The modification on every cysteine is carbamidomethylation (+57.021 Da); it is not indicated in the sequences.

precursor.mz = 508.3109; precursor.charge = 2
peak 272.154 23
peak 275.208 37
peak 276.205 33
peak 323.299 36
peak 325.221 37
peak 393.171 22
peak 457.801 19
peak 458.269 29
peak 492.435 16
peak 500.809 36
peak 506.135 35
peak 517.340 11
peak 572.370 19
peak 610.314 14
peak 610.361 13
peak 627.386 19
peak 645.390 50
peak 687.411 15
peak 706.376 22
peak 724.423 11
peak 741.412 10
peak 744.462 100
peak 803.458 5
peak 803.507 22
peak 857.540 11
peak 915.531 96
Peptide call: TGLVQELKK
Conf.: almost certain, 99%
Modifications: none; Explained intensity: 34%; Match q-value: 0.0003
Matched peaks: y2 = 275.208, y4 = 517.340, y5 = 645.390, y6 = 744.462, y7 = 857.540, b7 = 741.412, y5-H2O = 627.386, b6-H2O = 610.314

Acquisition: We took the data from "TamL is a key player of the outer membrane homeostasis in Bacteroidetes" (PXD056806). In terms of species, the sample is from Flavobacterium johnsoniae. The study asks what the TamA-like lipoprotein TamL does in the Bacteroidota Flavobacterium johnsoniae, using an IPTG-controlled TamL depletion strain. Cells were grown with IPTG (TamL expressed) or without it (TamL depleted), and outer membrane fractions and outer membrane vesicles were compared by label-free proteomics, with lipidomics and pull-downs as further analyses. The digestion used trypsin. Acquisition instrument: timsTOF Pro.